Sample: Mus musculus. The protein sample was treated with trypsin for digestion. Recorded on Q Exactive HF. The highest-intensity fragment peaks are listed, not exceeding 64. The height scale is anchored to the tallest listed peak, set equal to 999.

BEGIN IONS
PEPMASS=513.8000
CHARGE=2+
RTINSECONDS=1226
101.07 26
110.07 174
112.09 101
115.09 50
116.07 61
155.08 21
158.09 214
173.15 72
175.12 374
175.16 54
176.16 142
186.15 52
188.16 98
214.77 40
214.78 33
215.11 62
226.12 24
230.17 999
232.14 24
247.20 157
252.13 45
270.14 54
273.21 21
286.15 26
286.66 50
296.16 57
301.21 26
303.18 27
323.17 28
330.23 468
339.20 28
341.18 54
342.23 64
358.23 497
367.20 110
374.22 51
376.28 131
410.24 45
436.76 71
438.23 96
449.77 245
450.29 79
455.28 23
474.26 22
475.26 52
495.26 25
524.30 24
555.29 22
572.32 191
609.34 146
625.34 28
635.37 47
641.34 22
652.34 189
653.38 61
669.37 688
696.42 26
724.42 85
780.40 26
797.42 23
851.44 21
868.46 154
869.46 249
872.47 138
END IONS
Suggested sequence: [TMT6plex]-QPPTAAGR
Chance of being right: 0.99
Formula: C41[13C]4H76N13[15N]O13 | Monoisotopic mass: 1025.5821 Da | Mass error: +3.3 ppm | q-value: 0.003 | Taxon: Mus musculus | Residues the ladder does not order: none
Ions assigned: 230.17 = whole tag, 669.37 = y7+, 358.23 = b1+, 330.23 = a1+, 175.12 = y1+, 158.09 = y1-NH3+, 572.32 = y6+, 652.34 = y7-NH3+, 367.20 = int(PPTA), 112.09 = imm(R-NH3), 438.23 = int(PPTAA), 724.42 = b5+, 215.11 = y2-NH3+, 653.38 = b4+, 296.16 = int(PPT), 270.14 = int(PTA), 341.18 = int(PTAA), 475.26 = y5+, 374.22 = y4+, 286.66 = y6++, 635.37 = b4-H2O+, 252.13 = int(PTA-H2O), 303.18 = y3+, 101.07 = imm(Q), 696.42 = a5+, 286.15 = y3-NH3+, 495.26 = int(PPTAAG), 232.14 = y2+, 455.28 = b2+, 555.29 = y6-NH3+